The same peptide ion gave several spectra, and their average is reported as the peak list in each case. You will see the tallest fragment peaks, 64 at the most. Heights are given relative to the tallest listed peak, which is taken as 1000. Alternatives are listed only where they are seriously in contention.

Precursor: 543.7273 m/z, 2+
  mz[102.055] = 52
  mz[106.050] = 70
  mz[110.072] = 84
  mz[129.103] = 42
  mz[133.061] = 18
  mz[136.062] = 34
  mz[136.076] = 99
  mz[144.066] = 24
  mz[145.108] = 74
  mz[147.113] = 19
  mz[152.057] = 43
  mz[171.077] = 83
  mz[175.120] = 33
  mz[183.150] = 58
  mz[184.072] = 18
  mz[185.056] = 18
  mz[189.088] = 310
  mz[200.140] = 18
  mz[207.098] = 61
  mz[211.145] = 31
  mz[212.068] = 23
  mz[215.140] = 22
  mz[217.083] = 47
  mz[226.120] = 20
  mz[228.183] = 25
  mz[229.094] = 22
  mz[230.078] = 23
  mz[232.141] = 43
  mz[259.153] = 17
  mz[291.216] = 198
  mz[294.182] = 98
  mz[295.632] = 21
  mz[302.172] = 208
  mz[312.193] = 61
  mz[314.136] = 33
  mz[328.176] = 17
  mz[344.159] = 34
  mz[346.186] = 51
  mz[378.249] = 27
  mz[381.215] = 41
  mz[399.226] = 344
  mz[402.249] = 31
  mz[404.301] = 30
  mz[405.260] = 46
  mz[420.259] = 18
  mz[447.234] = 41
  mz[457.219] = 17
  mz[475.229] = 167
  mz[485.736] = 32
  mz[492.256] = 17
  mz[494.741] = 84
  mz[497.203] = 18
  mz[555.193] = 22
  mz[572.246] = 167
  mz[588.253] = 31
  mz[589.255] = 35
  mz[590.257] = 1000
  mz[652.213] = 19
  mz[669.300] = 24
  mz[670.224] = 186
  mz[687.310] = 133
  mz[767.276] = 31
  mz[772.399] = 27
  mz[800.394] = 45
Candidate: (itraq4)-SNEDPLT(ph)S
Posterior probability: 75%
Alternative assignments: (itraq4)-SNEDPLTS(ph) (prob. 20%)
Same sequence; the site is what is uncertain.
Marked peaks (best match): 106.050 is y1 +S; 497.203 is y4 +PLT(ph); 232.141 is b1 +(itraq4)-S; 346.186 is b2 +N; 475.229 is b3 +E; 590.257 is b4 +D; 687.310 is b5 +P; 800.394 is b6 +L; 189.088 is y2-H3PO4; 302.172 is y3-H3PO4; 399.226 is y4-H3PO4; 328.176 is b2-H2O; 457.219 is b3-H2O; 572.246 is b4-H2O; 669.300 is b5-H2O; 447.234 is a3; 772.399 is a6; 494.741 is precursor-H3PO4++; 183.150 is PL-CO internal; 211.145 is PL internal; 102.055 is imm E; 145.108 is intact tag

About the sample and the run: The origin of the sample is Plasmodium falciparum. Fragmentation used: HCD.